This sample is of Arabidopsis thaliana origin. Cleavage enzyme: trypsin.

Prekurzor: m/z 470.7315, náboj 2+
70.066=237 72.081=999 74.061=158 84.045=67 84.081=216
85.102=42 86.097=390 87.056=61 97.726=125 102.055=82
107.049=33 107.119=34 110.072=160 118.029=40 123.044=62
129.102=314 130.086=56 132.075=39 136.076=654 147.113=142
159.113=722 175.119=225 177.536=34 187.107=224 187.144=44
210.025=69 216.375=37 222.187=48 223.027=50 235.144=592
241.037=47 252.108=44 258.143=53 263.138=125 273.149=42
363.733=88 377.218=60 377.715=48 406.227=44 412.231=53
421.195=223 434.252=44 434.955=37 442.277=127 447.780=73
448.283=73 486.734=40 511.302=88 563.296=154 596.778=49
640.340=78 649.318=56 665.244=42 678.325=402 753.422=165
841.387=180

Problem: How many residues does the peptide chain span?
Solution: 7 residues in total.

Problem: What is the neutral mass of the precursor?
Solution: Evaluating 2 × (m/z − 1.00728) gives 939.448 Da.

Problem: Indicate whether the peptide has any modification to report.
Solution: Nope.

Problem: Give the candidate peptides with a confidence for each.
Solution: VYDEMKR (near certain)

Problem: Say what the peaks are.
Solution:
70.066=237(?) 72.081=999(Imm-V) 74.061=158(?) 84.045=67(Imm-E-H2O) 84.081=216(Imm-K-NH3)
85.102=42(?) 86.097=390(?) 87.056=61(?) 97.726=125(?) 102.055=82(Imm-E)
107.049=33(?) 107.119=34(?) 110.072=160(?) 118.029=40(?) 123.044=62(?)
129.102=314(?) 130.086=56(?) 132.075=39(?) 136.076=654(Imm-Y) 147.113=142(?)
159.113=722(?) 175.119=225(y1) 177.536=34(?) 187.107=224(?) 187.144=44(?)
210.025=69(?) 216.375=37(?) 222.187=48(?) 223.027=50(?) 235.144=592(a2)
241.037=47(?) 252.108=44(?) 258.143=53(?) 263.138=125(b2) 273.149=42(y4-H2O++)
363.733=88(?) 377.218=60(?) 377.715=48(?) 406.227=44(?) 412.231=53(?)
421.195=223(y6++) 434.252=44(y3) 434.955=37(?) 442.277=127(?) 447.780=73(?)
448.283=73(?) 486.734=40(?) 511.302=88(?) 563.296=154(y4) 596.778=49(?)
640.340=78(?) 649.318=56(?) 665.244=42(?) 678.325=402(y5) 753.422=165(?)
841.387=180(y6)